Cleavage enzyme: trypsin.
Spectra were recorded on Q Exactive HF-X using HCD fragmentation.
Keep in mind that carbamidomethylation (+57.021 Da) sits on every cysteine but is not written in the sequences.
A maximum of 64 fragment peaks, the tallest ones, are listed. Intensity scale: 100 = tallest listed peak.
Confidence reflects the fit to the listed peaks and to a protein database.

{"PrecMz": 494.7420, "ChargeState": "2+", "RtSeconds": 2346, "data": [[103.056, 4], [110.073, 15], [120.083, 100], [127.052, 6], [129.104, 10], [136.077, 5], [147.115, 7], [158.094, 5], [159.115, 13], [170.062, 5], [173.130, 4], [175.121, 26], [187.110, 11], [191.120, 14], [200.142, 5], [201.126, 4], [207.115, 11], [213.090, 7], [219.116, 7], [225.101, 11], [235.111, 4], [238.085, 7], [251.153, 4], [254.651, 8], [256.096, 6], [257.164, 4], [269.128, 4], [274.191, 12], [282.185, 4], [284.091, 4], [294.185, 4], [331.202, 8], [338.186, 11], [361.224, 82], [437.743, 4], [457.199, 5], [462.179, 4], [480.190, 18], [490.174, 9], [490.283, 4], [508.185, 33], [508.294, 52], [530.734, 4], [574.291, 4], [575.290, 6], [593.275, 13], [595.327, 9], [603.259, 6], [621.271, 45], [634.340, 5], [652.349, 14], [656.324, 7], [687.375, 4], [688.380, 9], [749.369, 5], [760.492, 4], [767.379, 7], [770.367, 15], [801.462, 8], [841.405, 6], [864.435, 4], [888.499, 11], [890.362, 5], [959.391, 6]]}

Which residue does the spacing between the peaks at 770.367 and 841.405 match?
The spacing of 71.038 matches alanine (A), whose residue mass is 71.037.

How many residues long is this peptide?
8 amino acid residues.

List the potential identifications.
FANYGFNR (99%)

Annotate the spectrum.
120.083	F immonium
136.077	Y immonium
158.094	y1-NH3
175.121	y1
191.120	a2
219.116	b2
656.324	y5
770.367	y6
841.405	y7